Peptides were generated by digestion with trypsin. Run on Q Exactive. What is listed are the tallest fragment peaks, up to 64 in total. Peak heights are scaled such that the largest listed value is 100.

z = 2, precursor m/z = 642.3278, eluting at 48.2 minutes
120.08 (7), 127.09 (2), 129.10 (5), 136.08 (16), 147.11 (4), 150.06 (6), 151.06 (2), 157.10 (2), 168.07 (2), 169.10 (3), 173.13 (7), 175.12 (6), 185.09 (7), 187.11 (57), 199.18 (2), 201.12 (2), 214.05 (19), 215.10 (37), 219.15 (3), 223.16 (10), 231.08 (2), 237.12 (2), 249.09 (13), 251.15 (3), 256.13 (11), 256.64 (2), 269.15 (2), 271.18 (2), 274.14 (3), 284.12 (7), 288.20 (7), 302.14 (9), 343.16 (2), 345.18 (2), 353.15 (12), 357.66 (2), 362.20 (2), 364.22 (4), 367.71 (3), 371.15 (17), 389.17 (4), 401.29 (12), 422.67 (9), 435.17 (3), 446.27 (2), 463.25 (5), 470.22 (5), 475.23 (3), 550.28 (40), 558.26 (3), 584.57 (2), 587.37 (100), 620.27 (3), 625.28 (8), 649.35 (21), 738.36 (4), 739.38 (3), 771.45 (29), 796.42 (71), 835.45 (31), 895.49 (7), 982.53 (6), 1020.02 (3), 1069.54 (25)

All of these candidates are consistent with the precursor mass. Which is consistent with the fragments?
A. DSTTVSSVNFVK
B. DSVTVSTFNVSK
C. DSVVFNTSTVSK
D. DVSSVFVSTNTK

D (DVSSVFVSTNTK).

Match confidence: 99%
Peak assignments: 129.10 [y1-H2O]; 147.11 [y1]; 187.11 [a2]; 215.10 [b2]; 274.14 [a3]; 284.12 [b3-H2O]; 302.14 [b3]; 345.18 [y3-NH3]; 362.20 [y3]; 371.15 [b4-H2O]; 389.17 [b4]; 463.25 [y4]; 470.22 [b5-H2O]; 550.28 [y5]; 649.35 [y6]; 796.42 [y7]; 895.49 [y8]; 982.53 [y9]; 1069.54 [y10]